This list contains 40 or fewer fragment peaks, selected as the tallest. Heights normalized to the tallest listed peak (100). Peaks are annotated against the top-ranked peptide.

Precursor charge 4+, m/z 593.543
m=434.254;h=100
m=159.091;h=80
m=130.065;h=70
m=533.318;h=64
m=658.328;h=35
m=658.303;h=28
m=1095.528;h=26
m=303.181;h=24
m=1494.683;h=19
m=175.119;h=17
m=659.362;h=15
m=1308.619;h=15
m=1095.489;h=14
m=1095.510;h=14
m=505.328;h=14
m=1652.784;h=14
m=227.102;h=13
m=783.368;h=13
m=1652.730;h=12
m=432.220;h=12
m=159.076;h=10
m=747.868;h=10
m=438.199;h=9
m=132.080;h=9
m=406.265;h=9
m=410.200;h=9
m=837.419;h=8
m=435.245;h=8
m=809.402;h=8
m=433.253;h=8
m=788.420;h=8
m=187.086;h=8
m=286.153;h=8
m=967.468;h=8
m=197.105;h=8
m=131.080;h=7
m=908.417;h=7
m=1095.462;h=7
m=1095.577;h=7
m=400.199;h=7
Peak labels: y1+ at 175.119; y2+ at 303.181; y3+ at 432.220; y5+ at 658.303; y10+ at 1095.510; y12+ at 1308.619; y14+ at 1494.683; y15++ at 783.368; y16+ at 1652.784; b1+ at 434.254; b2+ at 533.318; y2-NH3+ at 286.153; b4-H2O+ at 788.420; a1+ at 406.265; a2+ at 505.328; internal-SA-CO at 131.080; internal-SA at 159.076; internal-PE at 227.102; internal-PGGPE at 438.199; Imm-W at 159.091
Hits:
#1 (+304.21)-EVWSAGEGRPGGPEPEEQR | very high, 99%
PTMs: an iTRAQ 8-plex tag on the N-terminus
Elemental formula: C94[13C]7H155N30[15N]O35
Taxon: Felis catus
Residues whose order the peaks leave open: G6-E7, G8-R9, P10-E14, P15-E16

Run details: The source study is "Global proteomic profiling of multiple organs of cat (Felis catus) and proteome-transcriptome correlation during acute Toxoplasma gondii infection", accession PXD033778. The origin of the sample is Felis catus. The sample: time: 7 days post-infection. Proteolytic enzyme: trypsin. Instrument for these spectra: TripleTOF 5600.